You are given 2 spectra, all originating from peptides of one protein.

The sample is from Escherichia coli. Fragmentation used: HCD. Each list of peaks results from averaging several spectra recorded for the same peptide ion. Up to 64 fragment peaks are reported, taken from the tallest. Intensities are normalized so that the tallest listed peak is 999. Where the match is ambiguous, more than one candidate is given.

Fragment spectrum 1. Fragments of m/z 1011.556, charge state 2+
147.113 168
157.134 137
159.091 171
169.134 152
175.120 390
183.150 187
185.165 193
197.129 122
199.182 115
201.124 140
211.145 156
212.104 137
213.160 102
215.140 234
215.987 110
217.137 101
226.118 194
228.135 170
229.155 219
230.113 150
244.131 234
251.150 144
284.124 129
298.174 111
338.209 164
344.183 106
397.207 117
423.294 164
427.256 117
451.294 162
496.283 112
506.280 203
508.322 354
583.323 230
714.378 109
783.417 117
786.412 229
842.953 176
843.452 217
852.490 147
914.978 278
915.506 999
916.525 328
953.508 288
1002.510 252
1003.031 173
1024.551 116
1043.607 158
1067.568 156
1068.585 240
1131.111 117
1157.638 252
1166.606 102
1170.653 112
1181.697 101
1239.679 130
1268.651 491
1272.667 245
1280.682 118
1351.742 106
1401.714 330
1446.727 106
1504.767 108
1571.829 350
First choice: E[Glu->pyro-Glu]ILIGIEDNKPQAISMLR
Probability: 99%
Fragment annotation:
147.113 168 unknown
157.134 137 unknown
159.091 171 unknown
169.134 152 unknown
175.120 390 y1
183.150 187 unknown
185.165 193 unknown
197.129 122 a2
199.182 115 unknown
201.124 140 unknown
211.145 156 unknown
212.104 137 unknown
213.160 102 unknown
215.140 234 unknown
215.987 110 unknown
217.137 101 unknown
226.118 194 unknown
228.135 170 unknown
229.155 219 unknown
230.113 150 unknown
244.131 234 unknown
251.150 144 unknown
284.124 129 unknown
298.174 111 unknown
338.209 164 b3
344.183 106 unknown
397.207 117 unknown
423.294 164 a4
427.256 117 unknown
451.294 162 b4
496.283 112 unknown
506.280 203 y4
508.322 354 b5
583.323 230 unknown
714.378 109 unknown
783.417 117 unknown
786.412 229 y14^2+
842.953 176 y15^2+
843.452 217 y15^2+ isotope
852.490 147 unknown
914.978 278 unknown
915.506 999 y8
916.525 328 unknown
953.508 288 unknown
1002.510 252 unknown
1003.031 173 prec-17^2+
1024.551 116 unknown
1043.607 158 y9
1067.568 156 unknown
1068.585 240 unknown
1131.111 117 unknown
1157.638 252 y10
1166.606 102 unknown
1170.653 112 unknown
1181.697 101 unknown
1239.679 130 unknown
1268.651 491 unknown
1272.667 245 y11
1280.682 118 unknown
1351.742 106 unknown
1401.714 330 y12
1446.727 106 unknown
1504.767 108 unknown
1571.829 350 y14

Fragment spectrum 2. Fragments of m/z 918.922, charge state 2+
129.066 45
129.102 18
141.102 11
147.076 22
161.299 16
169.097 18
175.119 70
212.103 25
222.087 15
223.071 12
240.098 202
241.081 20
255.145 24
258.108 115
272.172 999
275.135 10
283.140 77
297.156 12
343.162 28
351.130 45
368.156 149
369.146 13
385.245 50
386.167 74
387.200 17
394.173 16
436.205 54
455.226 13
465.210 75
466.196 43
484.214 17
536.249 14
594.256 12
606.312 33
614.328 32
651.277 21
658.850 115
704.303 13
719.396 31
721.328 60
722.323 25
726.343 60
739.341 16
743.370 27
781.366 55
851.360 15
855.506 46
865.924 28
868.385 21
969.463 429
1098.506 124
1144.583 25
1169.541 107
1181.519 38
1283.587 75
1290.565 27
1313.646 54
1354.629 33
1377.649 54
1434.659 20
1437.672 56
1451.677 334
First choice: EQQPANAEPEEQVDPR
Probability: 99%
Fragment annotation:
129.066 45 unknown
129.102 18 unknown
141.102 11 int PA-28
147.076 22 unknown
161.299 16 unknown
169.097 18 int PA
175.119 70 y1
212.103 25 unknown
222.087 15 unknown
223.071 12 unknown
240.098 202 b2-18
241.081 20 b2-17
255.145 24 y2-17
258.108 115 b2
272.172 999 y2
275.135 10 unknown
283.140 77 int PAN
297.156 12 int QPA
343.162 28 int QVD
351.130 45 unknown
368.156 149 b3-18
369.146 13 unknown
385.245 50 unknown
386.167 74 b3
387.200 17 y3
394.173 16 unknown
436.205 54 unknown
455.226 13 unknown
465.210 75 b4-18
466.196 43 b4-17
484.214 17 unknown
536.249 14 b5-18
594.256 12 unknown
606.312 33 unknown
614.328 32 y5
651.277 21 b6-17
658.850 115 unknown
704.303 13 unknown
719.396 31 unknown
721.328 60 b7-18
722.323 25 b7-18 isotope
726.343 60 y13^2+
739.341 16 b7
743.370 27 y6
781.366 55 y14-18^2+
851.360 15 b8-17
855.506 46 unknown
865.924 28 unknown
868.385 21 b8
969.463 429 y8
1098.506 124 y9
1144.583 25 unknown
1169.541 107 y10
1181.519 38 unknown
1283.587 75 y11
1290.565 27 unknown
1313.646 54 unknown
1354.629 33 y12
1377.649 54 unknown
1434.659 20 y13-17
1437.672 56 unknown
1451.677 334 y13

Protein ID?
Ion-translocating oxidoreductase complex subunit C (rsxC, P77611).

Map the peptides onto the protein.
EILIGIEDNKPQAISMLR (208-225), EQQPANAEPEEQVDPR (668-683).

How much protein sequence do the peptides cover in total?
34 out of 740 residues (5%).